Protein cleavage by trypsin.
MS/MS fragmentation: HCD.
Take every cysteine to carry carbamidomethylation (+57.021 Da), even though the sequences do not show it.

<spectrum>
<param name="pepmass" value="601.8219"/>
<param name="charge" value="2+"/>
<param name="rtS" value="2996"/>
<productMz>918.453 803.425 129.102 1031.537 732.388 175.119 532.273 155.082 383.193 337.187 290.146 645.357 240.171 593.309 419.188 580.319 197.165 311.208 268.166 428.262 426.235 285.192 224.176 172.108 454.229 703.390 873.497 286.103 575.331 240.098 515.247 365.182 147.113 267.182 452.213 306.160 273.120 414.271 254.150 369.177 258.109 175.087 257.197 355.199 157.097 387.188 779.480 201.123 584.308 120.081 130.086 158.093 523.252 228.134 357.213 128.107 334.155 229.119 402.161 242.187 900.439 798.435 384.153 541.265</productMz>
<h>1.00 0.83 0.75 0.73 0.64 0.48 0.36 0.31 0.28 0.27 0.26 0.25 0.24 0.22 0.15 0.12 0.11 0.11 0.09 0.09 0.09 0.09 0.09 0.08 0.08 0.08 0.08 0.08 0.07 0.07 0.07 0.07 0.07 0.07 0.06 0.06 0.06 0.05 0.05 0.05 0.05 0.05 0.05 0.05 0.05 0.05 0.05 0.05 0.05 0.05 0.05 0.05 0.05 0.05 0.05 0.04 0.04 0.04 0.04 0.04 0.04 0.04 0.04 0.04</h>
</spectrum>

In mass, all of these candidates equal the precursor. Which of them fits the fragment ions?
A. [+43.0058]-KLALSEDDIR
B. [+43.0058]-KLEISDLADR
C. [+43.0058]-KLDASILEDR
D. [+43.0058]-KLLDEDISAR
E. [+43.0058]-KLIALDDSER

[+43.0058]-KLDASILEDR, option C.

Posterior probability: 0.99
Labelled peaks:
- y1-NH3, 158.093
- b1, 172.108
- y1, 175.119
- internal SI, 201.123
- internal LD, 229.119
- a2, 257.197
- b2-H2O, 267.182
- b2-NH3, 268.166
- y2-NH3, 273.120
- b2, 285.192
- y2, 290.146
- b3-NH3, 383.193
- internal LDAS, 387.188
- y3-NH3, 402.161
- y3, 419.188
- b4-NH3, 454.229
- y4-NH3, 515.247
- y4, 532.273
- b5-NH3, 541.265
- prec-NH3++, 593.309
- y5, 645.357
- y6, 732.388
- y7, 803.425
- y8-H2O, 900.439
- y8, 918.453
- y9, 1031.537